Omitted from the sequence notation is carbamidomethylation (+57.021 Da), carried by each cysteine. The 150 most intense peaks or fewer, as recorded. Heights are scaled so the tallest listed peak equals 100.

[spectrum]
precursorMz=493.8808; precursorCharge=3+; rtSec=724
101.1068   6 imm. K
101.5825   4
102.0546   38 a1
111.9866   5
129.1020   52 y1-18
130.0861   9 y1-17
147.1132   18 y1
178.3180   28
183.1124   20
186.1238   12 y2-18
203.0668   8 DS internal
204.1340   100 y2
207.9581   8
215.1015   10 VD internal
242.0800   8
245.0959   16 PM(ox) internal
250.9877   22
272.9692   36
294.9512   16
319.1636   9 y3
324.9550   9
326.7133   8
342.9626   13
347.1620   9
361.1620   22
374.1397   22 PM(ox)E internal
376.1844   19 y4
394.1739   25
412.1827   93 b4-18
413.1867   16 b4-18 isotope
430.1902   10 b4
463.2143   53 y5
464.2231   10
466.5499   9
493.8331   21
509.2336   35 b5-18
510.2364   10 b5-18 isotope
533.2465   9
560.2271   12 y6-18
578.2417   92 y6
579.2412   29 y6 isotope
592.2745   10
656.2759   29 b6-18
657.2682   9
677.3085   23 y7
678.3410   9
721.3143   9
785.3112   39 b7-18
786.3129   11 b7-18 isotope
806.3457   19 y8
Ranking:
* EGKDPM(ox)EVDSGDGK	very high
Molecular formula: C58H94N16O27S
Theoretical neutral mass: 1478.6195 Da
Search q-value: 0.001
Order not shown by the fragments: E1-D4, P5-M6

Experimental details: The sample analysed here came from Xenopus laevis. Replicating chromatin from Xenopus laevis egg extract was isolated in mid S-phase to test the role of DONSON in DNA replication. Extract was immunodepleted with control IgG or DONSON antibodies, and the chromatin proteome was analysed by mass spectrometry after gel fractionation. Experimental condition: material: egg extract replicating chromatin; fraction: band 06. The digestion used trypsin. The mass spectrometer used for acquisition was Orbitrap Fusion Lumos.